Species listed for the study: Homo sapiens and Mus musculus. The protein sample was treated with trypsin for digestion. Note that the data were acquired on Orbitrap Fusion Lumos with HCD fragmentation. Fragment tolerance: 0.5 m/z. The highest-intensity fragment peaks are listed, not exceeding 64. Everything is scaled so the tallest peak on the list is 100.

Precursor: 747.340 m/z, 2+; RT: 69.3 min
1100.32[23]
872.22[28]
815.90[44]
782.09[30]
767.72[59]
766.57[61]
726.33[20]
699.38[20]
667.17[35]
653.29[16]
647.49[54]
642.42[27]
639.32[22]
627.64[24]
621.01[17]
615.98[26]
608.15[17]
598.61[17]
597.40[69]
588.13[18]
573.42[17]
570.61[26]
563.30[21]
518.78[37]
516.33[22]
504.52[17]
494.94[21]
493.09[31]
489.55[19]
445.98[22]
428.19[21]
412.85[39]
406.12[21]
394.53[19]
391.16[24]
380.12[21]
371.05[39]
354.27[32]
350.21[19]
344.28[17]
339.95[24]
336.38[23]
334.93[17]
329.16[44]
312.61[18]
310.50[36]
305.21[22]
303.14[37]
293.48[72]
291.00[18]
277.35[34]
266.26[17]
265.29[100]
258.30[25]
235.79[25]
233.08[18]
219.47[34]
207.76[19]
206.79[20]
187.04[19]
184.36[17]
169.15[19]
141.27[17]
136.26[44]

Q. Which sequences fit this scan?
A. YETDIGAFTWGPH
Confidence: 95%
Alternative assignments: none

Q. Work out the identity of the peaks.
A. a2 = 265.29 | b2 = 293.48 | y5 = 597.40 | y3 = 310.50 | b3 = 394.53

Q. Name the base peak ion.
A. m/z 265.29 is assigned as a2, that is, the first 2 residues (YE), charge 1+, minus CO.